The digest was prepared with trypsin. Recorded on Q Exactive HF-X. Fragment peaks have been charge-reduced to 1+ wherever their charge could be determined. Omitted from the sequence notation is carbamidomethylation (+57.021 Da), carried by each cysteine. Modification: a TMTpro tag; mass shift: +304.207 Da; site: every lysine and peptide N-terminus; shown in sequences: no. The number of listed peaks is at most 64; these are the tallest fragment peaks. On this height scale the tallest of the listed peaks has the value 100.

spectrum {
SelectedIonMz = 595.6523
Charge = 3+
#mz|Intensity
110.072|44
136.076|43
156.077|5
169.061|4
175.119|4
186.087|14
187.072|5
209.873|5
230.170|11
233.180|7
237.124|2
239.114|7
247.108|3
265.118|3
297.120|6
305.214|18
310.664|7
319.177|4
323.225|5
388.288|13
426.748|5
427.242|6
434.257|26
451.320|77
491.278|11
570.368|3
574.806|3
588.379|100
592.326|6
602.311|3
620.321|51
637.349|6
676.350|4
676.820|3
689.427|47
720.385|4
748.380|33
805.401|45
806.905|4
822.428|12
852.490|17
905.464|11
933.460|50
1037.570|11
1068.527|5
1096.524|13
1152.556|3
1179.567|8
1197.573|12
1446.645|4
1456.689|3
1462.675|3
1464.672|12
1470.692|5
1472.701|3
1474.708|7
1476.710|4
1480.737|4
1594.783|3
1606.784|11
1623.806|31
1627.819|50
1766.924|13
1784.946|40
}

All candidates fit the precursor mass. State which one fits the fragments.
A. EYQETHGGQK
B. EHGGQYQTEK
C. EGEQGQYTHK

Choice C (EGEQGQYTHK).

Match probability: 99%
What each peak is:
  110.072 Imm-H
  136.076 Imm-Y
  169.061 internal GE-H2O
  186.087 internal QG
  187.072 internal GE
  237.124 internal YT-CO
  239.114 internal TH
  247.108 internal YT-H2O
  265.118 internal YT
  305.214 whole tag
  426.748 y4++
  434.257 b1
  451.320 y1
  491.278 b2
  570.368 y2-H2O
  574.806 y7-NH3++
  588.379 y2
  592.326 a3
  602.311 b3-H2O
  620.321 b3
  676.350 y9++
  689.427 y3
  720.385 a4
  748.380 b4
  805.401 b5
  852.490 y4
  905.464 a6
  933.460 b6
  1037.570 y6
  1068.527 a7
  1096.524 b7
  1179.567 b8-H2O
  1197.573 b8
  1784.946 precursor